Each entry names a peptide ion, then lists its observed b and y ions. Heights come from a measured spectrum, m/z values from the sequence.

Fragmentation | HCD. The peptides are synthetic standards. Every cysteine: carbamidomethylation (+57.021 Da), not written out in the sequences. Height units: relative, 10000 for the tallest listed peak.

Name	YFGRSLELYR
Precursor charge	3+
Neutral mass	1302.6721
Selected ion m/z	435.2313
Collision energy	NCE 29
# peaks
966.504 | 200 [b8],
780.425 | 600 [y6],
693.393 | 200 [y5],
580.309 | 700 [y4],
570.812 | 10000 [y9++],
497.277 | 7900 [y8++],
451.266 | 800 [y3],
338.182 | 400 [y2],
175.119 | 800 [y1]

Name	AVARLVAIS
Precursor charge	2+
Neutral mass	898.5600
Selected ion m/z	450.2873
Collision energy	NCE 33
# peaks
794.525 | 1000 [b8],
729.462 | 900 [y7],
681.441 | 10000 [b7],
610.404 | 2200 [b6],
511.335 | 1400 [b5],
398.251 | 600 [b4],
305.705 | 200 [b6++],
242.150 | 400 [b3],
219.134 | 500 [y2],
171.113 | 600 [b2],
106.050 | 1500 [y1]

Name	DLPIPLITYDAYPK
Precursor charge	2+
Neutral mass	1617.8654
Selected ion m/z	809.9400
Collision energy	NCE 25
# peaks
1390.762 | 700 [y12],
1293.709 | 300 [y11],
1180.625 | 10000 [y10],
1083.572 | 200 [y9],
970.488 | 800 [y8],
857.404 | 900 [y7],
762.476 | 200 [b7],
756.356 | 300 [y6],
695.884 | 2900 [y12++],
649.392 | 100 [b6],
647.358 | 100 [y11++],
593.293 | 100 [y5],
590.816 | 7500 [y10++],
478.266 | 200 [y4],
439.255 | 1600 [b4],
407.229 | 200 [y3],
326.171 | 5898 [b3],
244.166 | 600 [y2],
229.118 | 900 [b2]

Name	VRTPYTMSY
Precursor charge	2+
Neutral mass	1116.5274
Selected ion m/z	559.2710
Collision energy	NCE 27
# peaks
936.461 | 4099 [b8],
862.365 | 200 [y7],
849.429 | 8999 [b7],
718.388 | 5801 [b6],
617.341 | 2600 [b5],
501.201 | 200 [y4],
468.734 | 1000 [b8++],
425.218 | 500 [b7++],
400.154 | 600 [y3],
359.698 | 700 [b6++],
357.224 | 500 [b3],
269.113 | 10000 [y2],
256.177 | 500 [b2],
182.081 | 6899 [y1]

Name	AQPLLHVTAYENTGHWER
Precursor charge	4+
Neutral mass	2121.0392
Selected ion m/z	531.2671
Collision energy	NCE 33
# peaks
1363.603 | 2524 [y11],
1262.555 | 1111 [y10],
1191.518 | 1818 [y9],
1028.454 | 3535 [y8],
899.412 | 5151 [y7],
856.911 | 606 [y14++],
800.369 | 3232 [y13++],
785.369 | 3838 [y6],
731.839 | 3535 [y12++],
684.321 | 7070 [y5],
682.305 | 4343 [y11++],
641.655 | 4141 [y16+++],
631.781 | 1718 [y10++],
627.300 | 3838 [y4],
609.304 | 1010 [y15+++],
596.263 | 2930 [y9++],
571.609 | 1515 [y14+++],
533.915 | 3940 [y13+++],
514.731 | 1212 [y8++],
490.241 | 6265 [y3],
450.210 | 1616 [y7++],
393.188 | 1718 [y6++],
342.664 | 1010 [y5++],
314.154 | 2627 [y4++],
304.162 | 1919 [y2],
297.156 | 303 [b3],
200.103 | 10000 [b2],
175.119 | 4949 [y1]

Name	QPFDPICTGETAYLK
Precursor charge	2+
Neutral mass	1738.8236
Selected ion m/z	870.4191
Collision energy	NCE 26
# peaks
1514.720 | 625 [y13],
1367.651 | 625 [y12],
1252.624 | 7500 [y11],
1155.571 | 938 [y10],
1042.487 | 10000 [y9],
882.457 | 2812 [y8],
806.390 | 938 [y14++],
781.409 | 1875 [y7],
684.329 | 1250 [y12++],
626.816 | 7188 [y11++],
595.345 | 938 [y5],
494.297 | 625 [y4],
423.260 | 1250 [y3],
373.187 | 625 [b3],
260.197 | 1562 [y2],
147.113 | 1562 [y1]

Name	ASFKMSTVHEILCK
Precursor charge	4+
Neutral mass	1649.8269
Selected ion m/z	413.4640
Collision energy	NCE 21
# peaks
673.352 | 800 [y11++],
662.354 | 500 [y5],
609.305 | 1899 [y10++],
543.784 | 900 [y9++],
533.312 | 300 [y4],
527.271 | 10000 [y13+++],
500.268 | 300 [y8++],
498.260 | 5298 [y12+++],
449.744 | 200 [y7++],
449.237 | 800 [y11+++],
420.228 | 200 [y3],
400.210 | 700 [y6++],
307.143 | 300 [y2],
159.076 | 700 [b2],
147.113 | 200 [y1]

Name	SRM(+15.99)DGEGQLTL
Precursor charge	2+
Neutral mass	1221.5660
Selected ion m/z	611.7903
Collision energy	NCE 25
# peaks
1091.479 | 800 [b10],
990.431 | 9302 [b9],
877.347 | 6499 [b8],
749.288 | 600 [b7],
692.267 | 1400 [b6],
563.224 | 200 [b5],
546.243 | 10000 [b10++],
531.314 | 200 [y5],
506.203 | 400 [b4],
495.719 | 5098 [b9++],
439.177 | 2800 [b8++],
391.176 | 100 [b3],
346.234 | 900 [y3],
244.140 | 200 [b2],
233.150 | 6602 [y2],
132.102 | 600 [y1]

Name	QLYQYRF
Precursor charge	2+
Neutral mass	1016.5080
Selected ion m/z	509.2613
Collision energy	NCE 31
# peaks
889.457 | 1270 [y6],
776.373 | 10000 [y5],
613.309 | 6665 [y4],
485.251 | 6348 [y3],
426.722 | 3809 [b6++],
405.213 | 635 [b3],
388.690 | 1111 [y5++],
322.187 | 1746 [y2],
307.158 | 159 [y4++],
242.150 | 2063 [b2],
166.086 | 476 [y1]

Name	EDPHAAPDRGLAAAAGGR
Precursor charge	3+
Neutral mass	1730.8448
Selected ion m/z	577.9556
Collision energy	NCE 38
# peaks
744.395 | 900 [y16++],
743.416 | 900 [y9],
695.869 | 2200 [y15++],
686.394 | 200 [y8],
627.339 | 10000 [y14++],
591.821 | 4399 [y13++],
573.310 | 700 [y7],
556.302 | 2100 [y12++],
550.226 | 100 [b5],
502.273 | 500 [y6],
479.188 | 200 [b4],
450.262 | 1801 [y10++],
431.236 | 500 [y5],
360.199 | 300 [y4],
289.162 | 200 [y3],
245.077 | 300 [b2],
175.119 | 500 [y1]

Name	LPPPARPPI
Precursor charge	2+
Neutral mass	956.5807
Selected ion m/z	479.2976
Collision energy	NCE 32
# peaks
844.504 | 300 [y8],
747.451 | 10000 [y7],
729.441 | 100 [b7],
650.398 | 3401 [y6],
553.346 | 300 [y5],
422.756 | 2600 [y8++],
374.229 | 3799 [y7++],
326.207 | 600 [y3],
325.703 | 1100 [y6++],
211.144 | 1300 [b2]

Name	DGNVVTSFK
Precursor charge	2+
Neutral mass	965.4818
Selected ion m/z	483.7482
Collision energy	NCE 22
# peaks
794.441 | 900 [y7],
680.398 | 3201 [y6],
586.283 | 200 [b6],
581.329 | 10000 [y5],
485.235 | 600 [b5],
482.261 | 6401 [y4],
426.235 | 100 [y8++],
397.724 | 600 [y7++],
386.167 | 2500 [b4],
381.213 | 1600 [y3],
294.181 | 600 [y2],
287.099 | 4800 [b3],
173.056 | 1200 [b2],
147.113 | 600 [y1]

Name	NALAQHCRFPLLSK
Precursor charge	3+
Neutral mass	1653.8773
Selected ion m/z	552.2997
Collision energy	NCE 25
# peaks
770.924 | 1300 [y13++],
754.893 | 400 [b13++],
735.406 | 10000 [y12++],
711.377 | 600 [b12++],
678.864 | 8999 [y11++],
654.835 | 400 [b11++],
643.345 | 1500 [y10++],
635.326 | 400 [b6],
579.316 | 1100 [y9++],
557.366 | 200 [y5],
549.767 | 300 [b9++],
510.787 | 600 [y8++],
430.771 | 100 [y7++],
370.208 | 200 [b4],
347.229 | 200 [y3],
299.171 | 1801 [b3],
234.145 | 800 [y2],
186.087 | 3401 [b2],
147.113 | 600 [y1]